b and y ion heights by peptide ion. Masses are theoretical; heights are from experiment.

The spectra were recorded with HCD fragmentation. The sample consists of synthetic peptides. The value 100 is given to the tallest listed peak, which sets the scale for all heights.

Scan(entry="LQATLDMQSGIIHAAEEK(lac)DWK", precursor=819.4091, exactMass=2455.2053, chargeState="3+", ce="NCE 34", mz=[147.113, 242.150, 313.187, 333.192, 414.235, 448.219, 527.319, 593.280, 648.335, 649.822, 734.875, 777.378, 778.391, 842.420, 906.420, 907.941, 965.454, 977.457, 1021.996, 1048.495, 1072.520, 1108.039, 1185.553, 1298.638, 1411.722, 1468.743, 1555.775, 1683.834], rel=[16, 100, 25, 64, 6, 14, 3, 11, 12, 3, 5, 10, 14, 2, 13, 15, 18, 28, 12, 37, 11, 19, 57, 30, 6, 17, 20, 3], assignment=["y1", "b2", "b3", "y2", "b4", "y3", "b5", "y9^2", "y4", "y10^2", "y12^2", "y5", "y13^2", "y14^2", "y6", "y15^2", "y16^2", "y7", "y17^2", "y8", "y18^2", "y19^2", "y9", "y10", "y11", "y12", "y13", "y14"])

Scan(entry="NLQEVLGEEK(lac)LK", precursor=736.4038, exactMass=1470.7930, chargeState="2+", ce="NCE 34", mz=[147.113, 228.134, 260.197, 356.193, 460.313, 485.235, 584.304, 589.356, 697.388, 718.398, 775.420, 888.504, 987.572, 1116.615, 1244.673], rel=[15, 36, 11, 38, 26, 35, 8, 24, 2, 12, 100, 80, 47, 63, 15], assignment=["y1", "b2", "y2", "b3", "y3", "b4", "b5", "y4", "b6", "y5", "y6", "y7", "y8", "y9", "y10"])

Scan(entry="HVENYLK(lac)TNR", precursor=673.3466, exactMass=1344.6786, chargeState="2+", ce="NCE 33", mz=[175.119, 237.135, 289.162, 366.177, 390.210, 590.326, 703.410, 866.473, 980.516, 1109.559, 1208.627], rel=[29, 62, 4, 4, 6, 8, 12, 12, 28, 100, 44], assignment=["y1", "b2", "y2", "b3", "y3", "y4", "y5", "y6", "y7", "y8", "y9"])

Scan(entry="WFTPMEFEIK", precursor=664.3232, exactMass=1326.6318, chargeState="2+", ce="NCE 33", mz=[147.113, 260.197, 334.155, 389.239, 435.203, 447.225, 536.308, 665.350, 796.391, 893.444, 994.491, 1141.560], rel=[26, 23, 40, 6, 21, 16, 22, 20, 20, 100, 60, 20], assignment=["y1", "y2", "b2", "y3", "b3", "y7^2", "y4", "y5", "y6", "y7", "y8", "y9"])

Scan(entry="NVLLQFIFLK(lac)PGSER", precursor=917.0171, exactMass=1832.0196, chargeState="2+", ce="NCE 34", mz=[175.119, 214.119, 327.203, 440.287, 545.268, 745.384, 858.468, 1005.536, 1118.620, 1265.689, 1393.747, 1506.832], rel=[4, 61, 100, 29, 3, 1, 1, 2, 1, 2, 1, 2], assignment=["y1", "b2", "b3", "b4", "y5", "y6", "y7", "y8", "y9", "y10", "y11", "y12"])